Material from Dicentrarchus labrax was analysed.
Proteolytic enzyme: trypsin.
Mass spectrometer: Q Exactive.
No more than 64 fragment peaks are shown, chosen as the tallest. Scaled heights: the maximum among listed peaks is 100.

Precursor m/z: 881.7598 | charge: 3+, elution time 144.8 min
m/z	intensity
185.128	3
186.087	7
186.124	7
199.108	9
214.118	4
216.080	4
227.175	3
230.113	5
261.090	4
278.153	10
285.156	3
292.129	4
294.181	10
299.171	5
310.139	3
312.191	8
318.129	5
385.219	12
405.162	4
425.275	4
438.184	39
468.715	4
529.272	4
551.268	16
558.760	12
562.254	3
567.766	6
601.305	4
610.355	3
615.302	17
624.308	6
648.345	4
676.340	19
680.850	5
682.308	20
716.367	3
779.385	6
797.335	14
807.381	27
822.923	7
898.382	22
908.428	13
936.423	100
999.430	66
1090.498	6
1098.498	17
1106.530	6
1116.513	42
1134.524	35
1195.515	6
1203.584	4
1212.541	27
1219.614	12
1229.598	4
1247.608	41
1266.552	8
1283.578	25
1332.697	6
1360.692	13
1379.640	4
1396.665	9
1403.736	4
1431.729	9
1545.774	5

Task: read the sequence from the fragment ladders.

The precursor sits at m/z 881.7598 with charge 3+, so the neutral mass is 2642.258 Da.

y ladder as read from the C-terminus, with water plus a proton (19.018) as the base:
y2 278.153: +259.135 = a gap that fits K + M (order open)
y3 438.184: +160.031 = C(+57.02)
y4 551.268: +113.084 = L/I
y5 682.308: +131.040 = M
y6 797.335: +115.027 = D
y7 898.382: +101.047 = T
y8 999.430: +101.048 = T
y9 1098.498: +99.068 = V
y10 1212.541: +114.043 = N
y11 1283.578: +71.037 = A
y12 1396.665: +113.087 = L/I
From: last y ion; to: whole peptide (MH+); difference: 1246.60 = a gap that this step does not resolve

Reading the b ions from the N-terminus, with a proton (1.007) as the start:
b ion 385.219: +384.212 = a gap that this step does not resolve
b ion 529.272: +144.053 = a gap that fits G + S (order open)
b ion 676.340: +147.068 = F
b ion 807.381: +131.041 = M
b ion 936.423: +129.042 = E
b ion 1134.524: +198.101 = a gap that fits P + T (order open)
b ion 1247.608: +113.084 = L/I
b ion 1360.692: +113.084 = L/I
b ion 1431.729: +71.037 = A
b ion 1545.774: +114.045 = N

These steps get as far as <384.212><144.053>FME<198.101>LLANVTTDMLC[+57.0215]<259.135>, leaving the gaps open. L is written for L/I.

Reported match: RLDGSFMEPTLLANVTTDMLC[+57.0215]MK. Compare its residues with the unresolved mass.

Gap 384.212 -> RLD (384.212)
Gap 144.053 -> GS (144.053)
Gap 198.101 -> PT (198.100)
Gap 259.135 -> MK (259.135)
The whole peptide comes to 2642.258 Da, against 2642.258 measured.

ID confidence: very strong, 99%
Annotated peaks:
m/z 278.153: y2 +MK
m/z 438.184: y3 +C[+57.0215]
m/z 551.268: y4 +L
m/z 682.308: y5 +M
m/z 797.335: y6 +D
m/z 898.382: y7 +T
m/z 999.430: y8 +T
m/z 1098.498: y9 +V
m/z 1212.541: y10 +N
m/z 1283.578: y11 +A
m/z 1396.665: y12 +L
m/z 385.219: b3 +RLD
m/z 529.272: b5 +GS
m/z 676.340: b6 +F
m/z 807.381: b7 +M
m/z 936.423: b8 +E
m/z 468.715: b8^2
m/z 1134.524: b10 +PT
m/z 567.766: b10^2
m/z 1247.608: b11 +L
m/z 624.308: b11^2
m/z 1360.692: b12 +L
m/z 680.850: b12^2
m/z 1431.729: b13 +A
m/z 716.367: b13^2
m/z 1545.774: b14 +N
m/z 822.923: b15^2 +V
m/z 1195.515: y10-NH3
m/z 1266.552: y11-NH3
m/z 1379.640: y12-NH3
m/z 1116.513: b10-H2O
m/z 558.760: b10-H2O^2
m/z 1229.598: b11-H2O
m/z 615.302: b11-H2O^2
m/z 648.345: a6
m/z 779.385: a7
m/z 908.428: a8
m/z 1106.530: a10
m/z 1219.614: a11
m/z 1332.697: a12
m/z 1403.736: a13
m/z 185.128: int(LA)
m/z 186.087: int(AN)
m/z 186.124: int(NV-CO)
m/z 199.108: int(PT)
m/z 214.118: int(NV)
m/z 227.175: int(LL)
m/z 261.090: int(ME)
m/z 285.156: int(ANV)
m/z 292.129: int(GSF)
m/z 294.181: int(PTL-H2O)
m/z 299.171: int(LAN)
m/z 312.191: int(PTL)
m/z 318.129: int(TTD)
m/z 405.162: int(MLC[+57.0215])
m/z 425.275: int(PTLL)
m/z 610.355: int(PTLLAN)